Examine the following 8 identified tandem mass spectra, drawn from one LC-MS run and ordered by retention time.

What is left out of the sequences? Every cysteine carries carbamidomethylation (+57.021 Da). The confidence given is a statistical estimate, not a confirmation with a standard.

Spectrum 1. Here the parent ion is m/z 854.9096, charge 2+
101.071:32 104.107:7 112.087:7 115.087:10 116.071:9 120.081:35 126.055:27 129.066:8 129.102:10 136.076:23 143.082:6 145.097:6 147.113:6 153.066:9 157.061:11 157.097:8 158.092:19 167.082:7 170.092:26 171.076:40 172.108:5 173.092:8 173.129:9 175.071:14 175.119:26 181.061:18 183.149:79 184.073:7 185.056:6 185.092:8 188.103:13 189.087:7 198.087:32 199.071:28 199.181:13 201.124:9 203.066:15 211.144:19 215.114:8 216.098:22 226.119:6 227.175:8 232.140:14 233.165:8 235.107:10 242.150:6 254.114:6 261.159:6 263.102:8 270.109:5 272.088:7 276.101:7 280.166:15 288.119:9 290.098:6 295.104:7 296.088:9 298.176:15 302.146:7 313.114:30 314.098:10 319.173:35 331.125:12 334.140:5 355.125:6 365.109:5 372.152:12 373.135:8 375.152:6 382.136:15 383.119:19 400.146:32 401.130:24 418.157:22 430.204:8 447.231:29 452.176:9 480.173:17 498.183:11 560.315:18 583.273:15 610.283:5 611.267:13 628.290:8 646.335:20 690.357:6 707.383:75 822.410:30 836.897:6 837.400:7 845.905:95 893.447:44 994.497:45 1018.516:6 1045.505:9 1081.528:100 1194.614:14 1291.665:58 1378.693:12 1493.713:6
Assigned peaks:
y1 +R 175.119
y2 +G 232.140
y3 +S 319.173
y4 +Q 447.231
y5 +L 560.315
y6 +F 707.383
y7 +D 822.410
y8 +A 893.447
y9 +T 994.497
y10 +S 1081.528
y11 +I 1194.614
y12 +P 1291.665
y12²⁺ 646.335
y13 +S 1378.693
y14 +D 1493.713
b2 +QS 216.098
b3 +D 331.125
b4 +S 418.157
b6 +PI 628.290
y1-NH3 158.092
y2-NH3 215.114
y3-NH3 302.146
y4-NH3 430.204
y6-NH3 690.357
b2-H2O 198.087
b2-NH3 199.071
b3-H2O 313.114
b3-NH3 314.098
b4-H2O 400.146
b4-NH3 401.130
b5-NH3 498.183
b6-H2O 610.283
b6-NH3 611.267
a1 101.071
a2 188.103
parent-H2O²⁺ 845.905
internal TA-CO 145.097
internal SP-CO 157.097
internal SP-H2O 167.082
internal ST-H2O 171.076
internal TA 173.092
internal IS-CO 173.129
internal SD-CO 175.071
internal PI-CO 183.149
internal SD-H2O 185.056
internal SP 185.092
internal ST 189.087
internal IS 201.124
internal SD 203.066
internal PI 211.144
internal FL-CO 233.165
internal DF-CO 235.107
internal LQ 242.150
internal FL 261.159
internal DF 263.102
internal TAD-H2O 270.109
internal SDS-H2O 272.088
internal SPI-H2O 280.166
internal TAD 288.119
internal SDS 290.098
internal SPI 298.176
internal ADF 334.140
internal STAD 375.152
immonium R-NH3 112.087
immonium F 120.081
Suggested sequence: QSDSPISTADFLQSGR
Reliability: near certain
Precursor mass error: -1.0 ppm; Explained intensity: 78%

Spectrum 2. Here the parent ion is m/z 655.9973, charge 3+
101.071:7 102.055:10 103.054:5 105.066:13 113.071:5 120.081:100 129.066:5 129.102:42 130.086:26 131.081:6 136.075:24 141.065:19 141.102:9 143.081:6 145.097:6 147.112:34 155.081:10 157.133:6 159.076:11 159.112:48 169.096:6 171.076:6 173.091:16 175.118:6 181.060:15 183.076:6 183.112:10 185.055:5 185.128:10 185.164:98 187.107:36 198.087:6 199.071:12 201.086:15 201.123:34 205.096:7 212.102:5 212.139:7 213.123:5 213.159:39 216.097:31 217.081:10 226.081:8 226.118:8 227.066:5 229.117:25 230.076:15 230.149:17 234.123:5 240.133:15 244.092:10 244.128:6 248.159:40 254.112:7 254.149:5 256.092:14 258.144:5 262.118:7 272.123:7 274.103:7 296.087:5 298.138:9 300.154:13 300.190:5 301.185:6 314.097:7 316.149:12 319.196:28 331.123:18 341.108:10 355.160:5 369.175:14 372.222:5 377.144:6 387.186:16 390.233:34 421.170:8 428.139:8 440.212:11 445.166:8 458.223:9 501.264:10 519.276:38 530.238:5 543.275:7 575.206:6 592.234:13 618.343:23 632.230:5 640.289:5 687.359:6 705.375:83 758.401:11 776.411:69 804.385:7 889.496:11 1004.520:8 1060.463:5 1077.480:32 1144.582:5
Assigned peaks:
y1 +K 147.112
y2 +T 248.159
y3 +A 319.196
y4 +A 390.233
y5 +E 519.276
y6 +V 618.343
y7 +S 705.375
y8 +A 776.411
y9 +L 889.496
y10 +D 1004.520
b2 +LV 213.159
b3 +S 300.190
b5 +QD 543.275
b7 +NF 804.385
b10 +GTD 1077.480
y1-H2O 129.102
y1-NH3 130.086
y2-H2O 230.149
y3-H2O 301.185
y4-H2O 372.222
y4-NH3²⁺ 187.107
y5-H2O 501.264
y7-H2O 687.359
y8-H2O 758.401
y12-H2O 1144.582
b6-NH3 640.289
b10-NH3 1060.463
a2 185.164
internal GT-CO 131.081
internal GT-H2O 141.065
internal AA 143.081
internal AT-CO 145.097
internal AT-H2O 155.081
internal LA-CO 157.133
internal GT 159.076
internal AT 173.091
internal EA-H2O 183.076
internal LA 185.128
internal SQ-H2O 198.087
internal TD-H2O 199.071
internal EA 201.086
internal DL-CO 201.123
internal FG 205.096
internal SQ 216.097
internal TD 217.081
internal AAT-H2O 226.118
internal DL 229.117
internal DN 230.076
internal NF-CO 234.123
internal ASV-H2O 240.133
internal QD 244.092
internal AAT 244.128
internal EAA-H2O 254.112
internal GTD-H2O 256.092
internal ASV 258.144
internal NF 262.118
internal EAA 272.123
internal GTD 274.103
internal SVE-H2O 298.138
internal DLA 300.154
internal SVE 316.149
internal SQD 331.123
internal DNF 377.144
internal GTDL 387.186
internal FGTD 421.170
internal SQDN 445.166
immonium Q 101.071
immonium E 102.055
immonium F 120.081
Suggested sequence: LVSQDNFGTDLASVEAATK
Reliability: near certain
Precursor mass error: +0.5 ppm; Explained intensity: 82%

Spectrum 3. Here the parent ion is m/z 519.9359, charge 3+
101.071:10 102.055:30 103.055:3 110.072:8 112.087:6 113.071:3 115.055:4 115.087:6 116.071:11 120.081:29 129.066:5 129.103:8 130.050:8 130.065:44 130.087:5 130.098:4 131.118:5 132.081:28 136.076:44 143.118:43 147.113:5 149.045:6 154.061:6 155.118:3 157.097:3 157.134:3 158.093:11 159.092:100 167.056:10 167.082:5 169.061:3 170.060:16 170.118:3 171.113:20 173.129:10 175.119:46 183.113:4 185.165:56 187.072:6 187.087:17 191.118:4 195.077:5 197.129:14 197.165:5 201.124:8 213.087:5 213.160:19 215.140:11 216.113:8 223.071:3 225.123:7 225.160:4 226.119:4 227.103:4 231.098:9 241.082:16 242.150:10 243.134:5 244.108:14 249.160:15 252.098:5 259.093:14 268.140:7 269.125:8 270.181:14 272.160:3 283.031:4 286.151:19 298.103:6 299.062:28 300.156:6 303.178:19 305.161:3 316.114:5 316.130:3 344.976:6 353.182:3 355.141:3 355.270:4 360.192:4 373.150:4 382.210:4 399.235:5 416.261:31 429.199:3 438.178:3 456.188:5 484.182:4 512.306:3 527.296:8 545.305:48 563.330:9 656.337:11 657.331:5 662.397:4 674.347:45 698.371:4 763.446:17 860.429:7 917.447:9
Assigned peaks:
y1 +R 175.119
y2 +Q 303.178
y3 +L 416.261
y4 +E 545.305
y5 +E 674.347
y6 +W 860.429
y7 +G 917.447
b2 +LV 213.160
b3 +G 270.181
b5 +LE 512.306
b7 +EG 698.371
y1-NH3 158.093
y2-NH3 286.151
y3-NH3 399.235
y4-H2O 527.296
y5-H2O 656.337
a2 185.165
internal EEG-H2O 298.103
internal GLE 300.156
internal EEG 316.114
internal EGW-H2O 355.141
internal EGW 373.150
internal GLEE 429.199
immonium Q 101.071
immonium E 102.055
immonium R-NH3 112.087
immonium W 159.092
Suggested sequence: LVGLEEGWEELQR
Reliability: near certain
Precursor mass error: +1.5 ppm; Explained intensity: 44%

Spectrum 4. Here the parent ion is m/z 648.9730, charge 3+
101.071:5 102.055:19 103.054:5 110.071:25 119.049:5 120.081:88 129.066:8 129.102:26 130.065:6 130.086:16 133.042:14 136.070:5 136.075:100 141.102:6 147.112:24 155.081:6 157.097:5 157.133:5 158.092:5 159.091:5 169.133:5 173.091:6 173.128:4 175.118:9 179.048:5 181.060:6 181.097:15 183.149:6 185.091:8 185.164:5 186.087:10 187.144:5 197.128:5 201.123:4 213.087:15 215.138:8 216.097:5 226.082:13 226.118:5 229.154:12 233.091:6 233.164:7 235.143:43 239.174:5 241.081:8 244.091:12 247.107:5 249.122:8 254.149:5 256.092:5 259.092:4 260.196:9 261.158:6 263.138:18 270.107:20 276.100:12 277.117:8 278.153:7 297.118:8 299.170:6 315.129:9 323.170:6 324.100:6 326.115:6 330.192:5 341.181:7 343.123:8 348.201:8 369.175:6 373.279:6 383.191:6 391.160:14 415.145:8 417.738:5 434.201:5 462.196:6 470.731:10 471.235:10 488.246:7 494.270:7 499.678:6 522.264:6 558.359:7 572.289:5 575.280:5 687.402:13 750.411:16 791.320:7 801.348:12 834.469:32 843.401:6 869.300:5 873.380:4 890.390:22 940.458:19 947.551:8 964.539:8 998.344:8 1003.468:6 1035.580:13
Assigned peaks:
y1 +K 147.112
y2 +L 260.196
y3 +L 373.279
y3²⁺ 187.144
y5 +NA 558.359
y6 +E 687.402
y7 +F 834.469
y7²⁺ 417.738
y8 +I 947.551
b2 +YC 324.100
b8 869.300
b9 +E 998.344
y1-H2O 129.102
y1-NH3 130.086
internal EAN-H2O 297.118
internal NAL 299.170
internal EAN 315.129
internal FEN 391.160
internal FENA 462.196
immonium E 102.055
immonium F 120.081
immonium C(cam) 133.042
immonium Y 136.075
Suggested sequence: YCSGSEANEIFENALLK
Reliability: near certain
Precursor mass error: +1.9 ppm; Explained intensity: 40%

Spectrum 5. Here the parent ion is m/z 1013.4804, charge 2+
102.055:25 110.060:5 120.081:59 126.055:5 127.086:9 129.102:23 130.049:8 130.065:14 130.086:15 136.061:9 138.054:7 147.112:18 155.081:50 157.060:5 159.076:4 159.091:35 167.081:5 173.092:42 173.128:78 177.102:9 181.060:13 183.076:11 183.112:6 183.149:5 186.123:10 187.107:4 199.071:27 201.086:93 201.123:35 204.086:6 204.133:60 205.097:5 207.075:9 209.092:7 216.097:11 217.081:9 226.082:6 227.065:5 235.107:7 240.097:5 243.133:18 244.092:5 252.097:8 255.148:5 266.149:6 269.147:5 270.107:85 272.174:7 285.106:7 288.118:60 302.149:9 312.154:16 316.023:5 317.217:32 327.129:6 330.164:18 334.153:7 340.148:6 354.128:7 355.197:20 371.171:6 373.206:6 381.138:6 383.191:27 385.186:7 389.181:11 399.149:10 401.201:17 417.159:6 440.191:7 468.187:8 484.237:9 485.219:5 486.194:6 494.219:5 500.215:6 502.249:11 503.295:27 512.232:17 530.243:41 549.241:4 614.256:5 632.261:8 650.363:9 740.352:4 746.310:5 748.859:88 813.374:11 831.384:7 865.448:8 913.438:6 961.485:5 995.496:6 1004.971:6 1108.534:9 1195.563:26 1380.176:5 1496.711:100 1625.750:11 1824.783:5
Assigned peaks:
y1 +K 147.112
y2 +G 204.133
y3 +L 317.217
y4 +W 503.295
y5 +F 650.363
y7 +NT 865.448
y9 +NE 1108.534
y10 +S 1195.563
y13 +PGF 1496.711
y13²⁺ 748.859
y14 +E 1625.750
y14²⁺ 813.374
y16²⁺ +SL 913.438
b2 +AE 201.086
b3 +S 288.118
b4 +L 401.201
b5 +E 530.243
b8 +PGF 831.384
y1-H2O 129.102
y1-NH3 130.086
y2-H2O 186.123
y2-NH3 187.107
y13-NH3²⁺ 740.352
b2-H2O 183.076
b3-H2O 270.107
b4-H2O 383.191
b5-H2O 512.232
a2 173.092
a4 373.206
a5 502.249
parent-NH3²⁺ 1004.971
internal PG-CO 127.086
internal PG 155.081
internal SL-CO 173.128
internal GF-CO 177.102
internal SL-H2O 183.112
internal ES-H2O 199.071
internal SL 201.123
internal GF 205.097
internal NT 216.097
internal ES 217.081
internal NE-H2O 226.082
internal FS 235.107
internal LE 243.133
internal NE 244.092
internal PGF 302.149
internal ESL-H2O 312.154
internal ESL 330.164
internal FW 334.153
internal PGFS 389.181
internal NTFW 549.241
internal PGFSNE 632.261
immonium E 102.055
immonium F 120.081
immonium W 159.091
Suggested sequence: AESLEPGFSNENTFWLGK
Reliability: near certain
Precursor mass error: -0.9 ppm; Explained intensity: 82%

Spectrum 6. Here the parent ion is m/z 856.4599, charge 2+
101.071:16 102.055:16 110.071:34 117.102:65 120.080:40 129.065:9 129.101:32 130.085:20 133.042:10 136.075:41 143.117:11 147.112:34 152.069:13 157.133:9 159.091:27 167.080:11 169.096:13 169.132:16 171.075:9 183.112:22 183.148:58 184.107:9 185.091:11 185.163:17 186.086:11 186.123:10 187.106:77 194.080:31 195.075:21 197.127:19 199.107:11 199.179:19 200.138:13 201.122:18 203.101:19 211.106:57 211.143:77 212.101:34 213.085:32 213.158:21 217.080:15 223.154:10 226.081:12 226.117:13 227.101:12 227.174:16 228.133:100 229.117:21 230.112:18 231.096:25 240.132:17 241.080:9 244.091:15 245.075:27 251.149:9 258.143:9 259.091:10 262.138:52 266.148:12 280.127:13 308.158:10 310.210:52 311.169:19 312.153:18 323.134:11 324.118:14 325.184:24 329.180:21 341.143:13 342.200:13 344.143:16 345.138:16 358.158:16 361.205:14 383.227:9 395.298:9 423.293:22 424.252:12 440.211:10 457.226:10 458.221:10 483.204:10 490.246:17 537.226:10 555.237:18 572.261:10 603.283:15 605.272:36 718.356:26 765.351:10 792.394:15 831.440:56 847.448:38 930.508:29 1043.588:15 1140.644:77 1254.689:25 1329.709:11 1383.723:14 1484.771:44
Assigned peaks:
y1 +K 147.112
y2 +D 262.138
y3 +V 361.205
y4 +E 490.246
y5 +D 605.272
y6 +I 718.356
y7 +L 831.440
y8 +V 930.508
y9 +L 1043.588
y10 +P 1140.644
y11 +N 1254.689
y12 +E 1383.723
y13 +T 1484.771
b2 +VQ 228.133
b3 +T 329.180
b4 +E 458.221
b5 +N 572.261
y1-H2O 129.101
y1-NH3 130.085
b2-NH3 211.106
b3-H2O 311.169
b3-NH3 312.153
b4-H2O 440.211
b5-NH3 555.237
a2 200.138
parent-H2O²⁺ 847.448
internal PLV 310.210
internal ENP-H2O 323.134
internal NPL 325.184
internal ENP 341.143
internal LID 342.200
internal DEV 344.143
internal TEN 345.138
internal IDE 358.158
internal PLVL 423.293
internal NPLV 424.252
internal IDEV 457.226
immonium Q 101.071
immonium E 102.055
Suggested sequence: VQTENPLVLIDEVDK
Reliability: near certain
Precursor mass error: +0.7 ppm; Explained intensity: 46%

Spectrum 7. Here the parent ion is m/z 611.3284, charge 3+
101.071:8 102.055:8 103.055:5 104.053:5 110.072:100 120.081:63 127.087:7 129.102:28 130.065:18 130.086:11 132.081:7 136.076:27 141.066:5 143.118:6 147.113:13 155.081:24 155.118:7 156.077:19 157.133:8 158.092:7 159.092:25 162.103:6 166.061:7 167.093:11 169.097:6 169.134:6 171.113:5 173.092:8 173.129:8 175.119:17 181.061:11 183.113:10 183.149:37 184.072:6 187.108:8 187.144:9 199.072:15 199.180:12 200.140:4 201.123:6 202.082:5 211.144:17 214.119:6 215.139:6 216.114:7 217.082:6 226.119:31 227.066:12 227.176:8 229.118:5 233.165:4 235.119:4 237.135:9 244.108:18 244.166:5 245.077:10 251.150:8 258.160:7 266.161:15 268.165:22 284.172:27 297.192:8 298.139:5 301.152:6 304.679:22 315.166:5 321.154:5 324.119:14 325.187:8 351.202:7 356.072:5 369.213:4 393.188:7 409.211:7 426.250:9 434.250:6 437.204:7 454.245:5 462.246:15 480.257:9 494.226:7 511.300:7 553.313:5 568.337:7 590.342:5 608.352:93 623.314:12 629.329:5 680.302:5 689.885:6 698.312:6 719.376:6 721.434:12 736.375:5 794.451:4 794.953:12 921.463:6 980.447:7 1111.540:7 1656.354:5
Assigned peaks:
y1 +K 147.113
y2 +H 284.172
y5 +GAV 511.300
y6 +P 608.352
y6²⁺ 304.679
y7 +I 721.434
y15²⁺ 794.451
b2 +ED 245.077
b6 698.312
b10 1111.540
y1-H2O 129.102
y1-NH3 130.086
y2-H2O 266.161
b2-H2O 227.066
b3-H2O 324.119
b4-H2O 437.204
b5-H2O 494.226
b6-H2O 680.302
b9-H2O 980.447
a1 102.055
a2 217.082
internal PGA 226.119
internal PIG 268.165
internal VNS 301.152
internal NSL 315.166
internal PGAV 325.187
internal PIGW 454.245
internal PGAVH 462.246
internal PIGWV 553.313
immonium H 110.072
immonium W 159.092
Suggested sequence: EDPIGWVNSLIPGAVHK
Reliability: very likely
Precursor mass error: +0.3 ppm; Explained intensity: 45%

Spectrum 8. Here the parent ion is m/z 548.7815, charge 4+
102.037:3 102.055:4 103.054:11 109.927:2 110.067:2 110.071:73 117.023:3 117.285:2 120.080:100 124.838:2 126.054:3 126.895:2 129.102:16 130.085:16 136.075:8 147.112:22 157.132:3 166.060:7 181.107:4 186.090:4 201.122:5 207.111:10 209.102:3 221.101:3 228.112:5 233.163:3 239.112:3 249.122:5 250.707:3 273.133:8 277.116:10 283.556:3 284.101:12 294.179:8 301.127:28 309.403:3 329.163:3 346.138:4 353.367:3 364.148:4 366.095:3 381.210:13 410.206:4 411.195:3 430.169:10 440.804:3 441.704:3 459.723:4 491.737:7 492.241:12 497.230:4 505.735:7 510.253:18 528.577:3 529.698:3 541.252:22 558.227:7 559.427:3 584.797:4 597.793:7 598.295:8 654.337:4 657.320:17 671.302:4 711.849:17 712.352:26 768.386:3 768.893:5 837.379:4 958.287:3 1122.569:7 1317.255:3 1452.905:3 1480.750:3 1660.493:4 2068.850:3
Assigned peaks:
y1 +K 147.112
y2 +F 294.179
y3 +S 381.210
y4 +E 510.253
y5 +F 657.320
y5²⁺ 329.163
b2 +YH 301.127
b3 +E 430.169
b4 +Q 558.227
b8²⁺ 505.735
b9²⁺ +A 541.252
b10²⁺ +L 597.793
b11²⁺ +I 654.337
b12²⁺ +D 711.849
b13²⁺ +L 768.386
y1-H2O 129.102
y1-NH3 130.085
y4-H2O 492.241
a2 273.133
internal HA-CO 181.107
internal HA 209.102
internal TH-H2O 221.101
internal TH 239.112
internal FE-CO 249.122
internal FE 277.116
internal FES-H2O 346.138
internal FES 364.148
internal TTHA 411.195
immonium E 102.055
immonium H 110.071
immonium F 120.080
immonium Y 136.075
b10²⁺ 13C 598.295
b12²⁺ 13C 712.352
b13²⁺ 13C 768.893
Suggested sequence: YHEQLTTHALIDLFESFK
Reliability: near certain
Precursor mass error: +0.9 ppm; Explained intensity: 75%

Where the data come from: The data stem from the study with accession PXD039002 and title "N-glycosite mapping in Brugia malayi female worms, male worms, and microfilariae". The sample under study is from Brugia malayi. Sample conditions: material: microfilariae; time: microfilariae; treatment: PNGase F deglycosylation in 18O water; extract: total tryptic peptides (no enrichment). Proteins were subjected to digestion with trypsin. The measurements used Q Exactive as the mass spectrometer and HCD for fragmentation.